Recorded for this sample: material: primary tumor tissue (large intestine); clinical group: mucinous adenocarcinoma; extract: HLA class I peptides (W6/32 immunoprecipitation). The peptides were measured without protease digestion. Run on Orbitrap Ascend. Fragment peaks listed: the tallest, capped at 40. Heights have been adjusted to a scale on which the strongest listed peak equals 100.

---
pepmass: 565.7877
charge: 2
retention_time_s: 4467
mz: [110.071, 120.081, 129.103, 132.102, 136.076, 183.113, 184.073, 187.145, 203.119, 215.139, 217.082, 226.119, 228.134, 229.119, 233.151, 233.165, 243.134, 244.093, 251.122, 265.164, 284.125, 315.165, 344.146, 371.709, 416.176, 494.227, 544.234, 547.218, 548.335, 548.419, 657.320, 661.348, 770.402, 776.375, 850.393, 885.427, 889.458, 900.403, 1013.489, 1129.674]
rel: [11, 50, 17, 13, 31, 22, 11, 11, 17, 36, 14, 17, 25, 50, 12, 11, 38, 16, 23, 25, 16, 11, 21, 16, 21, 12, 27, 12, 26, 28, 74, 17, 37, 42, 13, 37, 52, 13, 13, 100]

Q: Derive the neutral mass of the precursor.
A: 1129.561 Da; that is (m/z − 1.00728) times 2.

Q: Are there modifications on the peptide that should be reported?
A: None.

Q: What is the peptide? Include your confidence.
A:
1. FMHQIIDQV: confident

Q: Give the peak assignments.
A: 110.071 (immonium H) | 120.081 (immonium F) | 228.134 (y2-H2O) | 229.119 (y2-NH3) | 251.122 (a2) | 344.146 (y3-NH3) | 416.176 (b3) | 544.234 (b4) | 657.320 (b5) | 770.402 (b6) | 885.427 (b7) | 1013.489 (b8)

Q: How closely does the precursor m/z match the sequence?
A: By calculation the m/z is 565.7868, which means an error of +1.6 ppm.

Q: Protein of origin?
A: Calmin (CLMN, Q96JQ2), residues 379 to 387.

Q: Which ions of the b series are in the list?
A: b3, b4, b5, b6, b7 and b8.